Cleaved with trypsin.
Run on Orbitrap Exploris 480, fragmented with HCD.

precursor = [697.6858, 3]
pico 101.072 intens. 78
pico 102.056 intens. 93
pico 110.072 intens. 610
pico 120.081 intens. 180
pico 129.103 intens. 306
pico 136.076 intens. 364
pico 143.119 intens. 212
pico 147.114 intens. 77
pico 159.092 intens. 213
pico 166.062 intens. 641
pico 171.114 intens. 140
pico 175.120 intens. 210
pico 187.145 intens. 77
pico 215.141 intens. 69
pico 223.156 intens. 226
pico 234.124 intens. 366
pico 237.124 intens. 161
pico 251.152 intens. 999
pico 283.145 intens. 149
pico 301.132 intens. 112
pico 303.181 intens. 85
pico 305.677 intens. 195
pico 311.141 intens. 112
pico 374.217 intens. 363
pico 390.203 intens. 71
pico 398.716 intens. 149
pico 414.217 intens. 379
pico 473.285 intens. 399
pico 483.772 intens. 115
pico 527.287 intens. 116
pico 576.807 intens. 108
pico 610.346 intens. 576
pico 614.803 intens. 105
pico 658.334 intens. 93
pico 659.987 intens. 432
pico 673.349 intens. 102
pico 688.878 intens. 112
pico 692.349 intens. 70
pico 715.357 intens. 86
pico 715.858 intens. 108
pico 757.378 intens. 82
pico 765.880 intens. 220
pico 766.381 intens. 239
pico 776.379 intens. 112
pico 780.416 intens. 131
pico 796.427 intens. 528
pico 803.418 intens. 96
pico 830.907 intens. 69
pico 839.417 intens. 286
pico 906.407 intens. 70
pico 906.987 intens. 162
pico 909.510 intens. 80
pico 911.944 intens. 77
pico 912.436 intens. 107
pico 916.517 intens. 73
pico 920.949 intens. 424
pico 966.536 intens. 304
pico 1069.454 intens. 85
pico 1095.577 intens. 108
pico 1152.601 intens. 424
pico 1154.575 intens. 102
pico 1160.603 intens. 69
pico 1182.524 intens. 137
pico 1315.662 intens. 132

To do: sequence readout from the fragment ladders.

For precursor m/z 697.6858 and charge 3+: neutral mass 2090.036 Da.

Take water plus a proton (19.018) as the start and read the y series from the C-terminus:
y1 175.120: +156.102 = R
y2 303.181: +128.061 = Q
y3 374.217: +71.036 = A
y4 473.285: +99.068 = V
y5 610.346: +137.061 = H
y6 796.427: +186.081 = W
y7 909.510: +113.083 = L/I
y8 966.536: +57.026 = G
y9 1095.577: +129.041 = E
y10 1152.601: +57.024 = G
y11 1315.662: +163.061 = Y
Subtracting the last y ion from MH+: 775.38 = an unread stretch

b ladder, starting at 1.007 for a proton, read from the N-terminus:
b2 251.152: +250.145 = a gap consistent with H + L/I
b3 414.217: +163.065 = Y
b? 776.379: +362.162 = an unread stretch
b? 1182.524: +406.145 = an unread stretch

Partial sequence: {250.145}Y{362.162}YGEGLWHVAQR. L = Leu or Ile.

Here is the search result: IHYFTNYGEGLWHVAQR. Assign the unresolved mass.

Gap 250.145 -> IH (250.143)
Gap 362.162 -> FTN (362.159)
Calculated mass 2090.012 Da; observed 2090.036 Da.

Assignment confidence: very high
Annotation: 251.152: b_2 | 110.072: H immonium | 610.346: y_5 | 796.427: y_6 | 659.987: y_16+++ | 920.949: y_15++ | 1152.601: y_10 | 473.285: y_4 | 414.217: b_3 | 136.076: Y immonium | 374.217: y_3 | 966.536: y_8 | 839.417: y_14++ | 766.381: y_13++ isotope | 223.156: a_2 | 765.880: y_13++ | 159.092: W immonium | 143.119: internal GL-CO | 175.120: y_1 | 305.677: y_5++ | 120.081: F immonium | 398.716: y_6++ | 283.145: internal YF-CO | 171.114: internal GL | 1182.524: b_10 | 1315.662: y_11 | 483.772: y_8++ | 776.379: b_6 | 301.132: internal HY | 311.141: internal YF | 715.858: y_12++ isotope | 1095.577: y_9 | 576.807: y_10++ | 912.436: y_15-NH3++ | 658.334: y_11++ | 102.056: E immonium | 715.357: y_12++ | 303.181: y_2 | 909.510: y_7 | 101.072: Q immonium | 911.944: y_15-H2O++ | 390.203: y_6-NH3++ | 830.907: y_14-NH3++